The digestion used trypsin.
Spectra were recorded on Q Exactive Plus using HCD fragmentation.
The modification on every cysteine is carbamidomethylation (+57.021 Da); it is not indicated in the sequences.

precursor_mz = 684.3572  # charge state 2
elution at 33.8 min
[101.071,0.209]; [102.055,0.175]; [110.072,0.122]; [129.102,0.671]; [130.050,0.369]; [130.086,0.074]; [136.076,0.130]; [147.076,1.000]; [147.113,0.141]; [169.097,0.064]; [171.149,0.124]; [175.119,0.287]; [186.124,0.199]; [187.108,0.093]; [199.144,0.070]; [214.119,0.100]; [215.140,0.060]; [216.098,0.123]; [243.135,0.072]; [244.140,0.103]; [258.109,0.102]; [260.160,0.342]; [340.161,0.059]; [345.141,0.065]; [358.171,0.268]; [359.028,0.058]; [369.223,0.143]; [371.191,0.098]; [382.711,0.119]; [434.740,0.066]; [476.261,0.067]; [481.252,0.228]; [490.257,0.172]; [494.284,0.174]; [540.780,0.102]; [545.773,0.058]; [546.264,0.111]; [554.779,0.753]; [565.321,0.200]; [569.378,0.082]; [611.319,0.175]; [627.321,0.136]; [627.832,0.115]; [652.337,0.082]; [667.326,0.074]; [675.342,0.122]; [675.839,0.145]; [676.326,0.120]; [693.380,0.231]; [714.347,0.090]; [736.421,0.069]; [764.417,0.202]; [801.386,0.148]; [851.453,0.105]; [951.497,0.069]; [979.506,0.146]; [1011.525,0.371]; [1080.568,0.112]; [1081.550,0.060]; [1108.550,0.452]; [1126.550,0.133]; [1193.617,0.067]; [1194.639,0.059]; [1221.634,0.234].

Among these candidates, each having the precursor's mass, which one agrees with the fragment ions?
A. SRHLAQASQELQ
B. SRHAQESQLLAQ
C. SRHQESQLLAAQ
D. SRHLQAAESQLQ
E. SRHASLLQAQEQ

Answer: A (SRHLAQASQELQ). The number of matched b and y ions is 15 for A, 4 for B, 4 for C, 12 for D and 4 for E.

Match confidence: 99%
Peak annotations: immonium Q at 101.071, immonium E at 102.055, immonium H at 110.072, y1-NH3 at 130.050, y1 at 147.076, SQ internal at 216.098, y2-NH3 at 243.135, b2 at 244.140, QE internal at 258.109, y2 at 260.160, SQE internal at 345.141, AQAS internal at 358.171, y3-H2O at 371.191, b7++ at 382.711, b9-H2O++ at 481.252, b9++ at 490.257, b4 at 494.284, b10-H2O++ at 545.773, b10-NH3++ at 546.264, b10++ at 554.779, b5 at 565.321, b11++ at 611.319, precursor-NH3++ at 675.839, b6 at 693.380, a7 at 736.421, b7 at 764.417, b8 at 851.453, b9 at 979.506, b10 at 1108.550, b11 at 1221.634